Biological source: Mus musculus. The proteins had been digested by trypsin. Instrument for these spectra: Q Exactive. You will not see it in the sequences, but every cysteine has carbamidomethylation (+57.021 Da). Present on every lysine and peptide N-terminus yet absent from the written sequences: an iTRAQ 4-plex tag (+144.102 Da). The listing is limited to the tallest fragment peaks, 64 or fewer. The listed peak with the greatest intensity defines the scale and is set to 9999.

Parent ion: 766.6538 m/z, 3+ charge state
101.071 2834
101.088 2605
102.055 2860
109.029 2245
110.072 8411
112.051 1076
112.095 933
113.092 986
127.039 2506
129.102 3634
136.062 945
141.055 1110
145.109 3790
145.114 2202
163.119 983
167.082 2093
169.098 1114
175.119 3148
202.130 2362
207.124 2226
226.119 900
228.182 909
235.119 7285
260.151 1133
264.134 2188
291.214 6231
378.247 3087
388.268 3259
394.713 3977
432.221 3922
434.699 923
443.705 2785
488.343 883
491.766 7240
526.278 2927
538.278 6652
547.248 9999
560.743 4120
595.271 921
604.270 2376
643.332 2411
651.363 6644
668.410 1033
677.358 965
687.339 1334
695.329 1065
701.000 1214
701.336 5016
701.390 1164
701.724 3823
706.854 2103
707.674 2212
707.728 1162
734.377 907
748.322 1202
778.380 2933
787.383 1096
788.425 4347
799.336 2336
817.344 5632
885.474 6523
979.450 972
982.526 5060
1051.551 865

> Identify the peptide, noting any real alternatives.
GTEDGSGS[Phospho]PHS[Phospho]PPHLCSK (confidence 95%)

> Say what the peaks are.
547.248: b4
110.072: imm(H)
235.119: PH internal
491.766: y7++
538.278: y3
651.363: y4
885.474: y6
291.214: y1
817.344: b8-H3PO4
982.526: y7
788.425: y5
394.713: y5++
432.221: b3
145.109: whole tag
378.247: y2
526.278: y8-H3PO4++
102.055: imm(E)
643.332: y10-H3PO4++
604.270: b5
202.130: b1
207.124: PH-CO internal
748.322: b7
1051.551: y8-H3PO4

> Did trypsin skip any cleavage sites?
None were missed.

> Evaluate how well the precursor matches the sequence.
That is an error of -1.4 ppm, since the calculated m/z is 766.6549.

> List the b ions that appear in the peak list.
b1, b3, b4, b5 and b7.

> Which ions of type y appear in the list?
y1, y2, y3, y4, y5, y6 and y7.